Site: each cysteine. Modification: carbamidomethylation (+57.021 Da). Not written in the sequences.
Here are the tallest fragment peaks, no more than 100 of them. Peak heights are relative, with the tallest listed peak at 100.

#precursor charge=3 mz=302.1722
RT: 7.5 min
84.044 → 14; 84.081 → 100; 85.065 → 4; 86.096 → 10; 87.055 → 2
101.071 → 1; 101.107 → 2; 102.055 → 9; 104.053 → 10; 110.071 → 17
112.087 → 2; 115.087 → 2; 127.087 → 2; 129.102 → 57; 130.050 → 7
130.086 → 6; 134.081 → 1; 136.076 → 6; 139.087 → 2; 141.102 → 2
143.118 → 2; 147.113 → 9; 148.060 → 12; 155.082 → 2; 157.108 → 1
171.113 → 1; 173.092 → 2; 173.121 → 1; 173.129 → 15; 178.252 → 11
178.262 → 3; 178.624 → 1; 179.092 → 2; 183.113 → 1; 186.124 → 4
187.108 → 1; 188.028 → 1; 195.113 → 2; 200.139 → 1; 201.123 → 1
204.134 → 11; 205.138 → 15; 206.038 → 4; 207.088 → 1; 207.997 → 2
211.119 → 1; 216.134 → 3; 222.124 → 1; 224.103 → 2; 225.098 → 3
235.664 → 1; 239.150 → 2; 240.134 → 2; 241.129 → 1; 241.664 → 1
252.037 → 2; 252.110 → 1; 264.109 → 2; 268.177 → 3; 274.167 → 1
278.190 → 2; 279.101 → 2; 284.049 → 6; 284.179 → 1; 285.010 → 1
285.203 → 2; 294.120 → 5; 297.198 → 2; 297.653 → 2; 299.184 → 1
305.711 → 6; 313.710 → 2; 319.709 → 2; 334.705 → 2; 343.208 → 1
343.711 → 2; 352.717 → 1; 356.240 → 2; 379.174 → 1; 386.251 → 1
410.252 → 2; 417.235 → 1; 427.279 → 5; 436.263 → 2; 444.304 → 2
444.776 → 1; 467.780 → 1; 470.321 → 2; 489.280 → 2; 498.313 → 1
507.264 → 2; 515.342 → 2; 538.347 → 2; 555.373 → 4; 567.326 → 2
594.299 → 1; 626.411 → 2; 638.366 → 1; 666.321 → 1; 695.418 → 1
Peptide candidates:
1) AKRAAKME: high, 90%
Mods: none | Monoisotopic mass: 903.4960 Da | Mass error: -1.4 ppm | Bond coverage: 7 of 7 | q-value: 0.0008 | Source protein: Cell division cycle 5-like protein (CDC5L, Q99459) | Protein positions: 707-714 | Taxon: Homo sapiens | Neutral mass: 903.495 Da
Labelled peaks: 84.044 imm(E-H2O); 84.081 imm(K-NH3); 101.107 imm(K); 102.055 imm(E); 104.053 imm(M); 112.087 imm(R-NH3); 130.050 y1-H2O+; 148.060 y1+; 178.624 b3++; 183.113 b2-NH3+; 200.139 b2+; 205.138 b4-H2O++; 279.101 y2+; 313.710 b6++; 356.240 b3+; 410.252 b4-NH3+; 417.235 y7++; 427.279 b4+; 470.321 a5+; 498.313 b5+; 626.411 b6+

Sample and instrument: The sample originates from Homo sapiens. Recorded for this sample: material: cell lysate affinity pull-down; extract: anti-HA pull-down. Digestion: Glu-C. Note that the data were acquired on Orbitrap Fusion Lumos with HCD fragmentation.